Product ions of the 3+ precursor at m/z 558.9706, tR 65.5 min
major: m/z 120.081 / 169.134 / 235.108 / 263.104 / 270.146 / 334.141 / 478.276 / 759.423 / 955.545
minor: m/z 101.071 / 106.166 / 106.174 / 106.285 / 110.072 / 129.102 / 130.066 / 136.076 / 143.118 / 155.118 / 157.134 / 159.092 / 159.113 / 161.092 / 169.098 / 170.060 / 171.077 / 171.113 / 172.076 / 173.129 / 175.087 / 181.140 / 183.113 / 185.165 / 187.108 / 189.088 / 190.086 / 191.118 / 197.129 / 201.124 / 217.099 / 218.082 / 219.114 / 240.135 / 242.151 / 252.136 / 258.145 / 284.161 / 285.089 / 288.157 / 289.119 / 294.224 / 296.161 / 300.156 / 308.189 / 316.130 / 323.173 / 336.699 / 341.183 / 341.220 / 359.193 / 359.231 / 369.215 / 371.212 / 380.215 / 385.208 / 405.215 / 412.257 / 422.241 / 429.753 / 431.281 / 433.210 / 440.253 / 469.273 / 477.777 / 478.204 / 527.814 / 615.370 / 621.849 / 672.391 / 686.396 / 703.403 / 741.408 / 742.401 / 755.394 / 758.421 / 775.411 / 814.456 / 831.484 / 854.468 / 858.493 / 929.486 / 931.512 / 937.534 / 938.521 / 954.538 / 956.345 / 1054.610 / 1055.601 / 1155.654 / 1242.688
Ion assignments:
- 181.140: y1+ +R[Label:13C(6)]
- 294.224: y2+ +L
- 431.281: y3+ +H
- 615.370: y5+ +PS
- 308.189: y5++
- 672.391: y6+ +G
- 336.699: y6++
- 759.423: y7+ +S
- 380.215: y7++
- 858.493: y8+ +V
- 429.753: y8++
- 955.545: y9+ +P
- 478.276: y9++
- 1054.610: y10+ +V
- 527.814: y10++
- 1155.654: y11+ +T
- 1242.688: y12+ +S
- 621.849: y12++
- 263.104: b2+ +DF
- 334.141: b3+ +A
- 433.210: b4+ +V
- 741.408: y7-H2O+
- 742.401: y7-NH3+
- 371.212: y7-H2O++
- 937.534: y9-H2O+
- 938.521: y9-NH3+
- 469.273: y9-H2O++
- 316.130: b3-H2O+
- 235.108: a2+
- 405.215: a4+
- 143.118: internal AV-CO
- 159.113: internal VS-CO
- 161.092: internal ST-CO
- 169.098: internal VS-H2O
- 169.134: internal VP-CO
- 171.077: internal ST-H2O
- 171.113: internal AV
- 173.129: internal TV-CO
- 183.113: internal TV-H2O
- 187.108: internal VS
- 189.088: internal ST
- 191.118: internal FA-CO
- 197.129: internal VP
- 201.124: internal TV
- 219.114: internal FA
- 240.135: internal AVS-H2O
- 258.145: internal AVS
- 270.146: internal VST-H2O
- 284.161: internal PVS
- 288.157: internal VST
- 341.183: internal PVSG
- 359.193: internal AVST
- 385.208: internal STVP
- 110.072: imm(H)
- 120.081: imm(F)
Peptide call: DFAVSTVPVSGPSHLR[Label:13C(6)] - 99%
Formula: C68[13C]6H117N21O23
Share of listed intensity explained: 87%
Cleavages seen: 13 of 15
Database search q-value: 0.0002
Order not fixed by the main ion series: D1-F2, P12-S13

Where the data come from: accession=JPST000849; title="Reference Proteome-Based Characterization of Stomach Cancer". The analysed material came from Homo sapiens. Recorded for this sample: strain: SNU-16; material: cells; health: stomach cancer; fraction: fraction 6. Protein digestion was performed with trypsin. Which instrument and fragmentation? Q Exactive and HCD.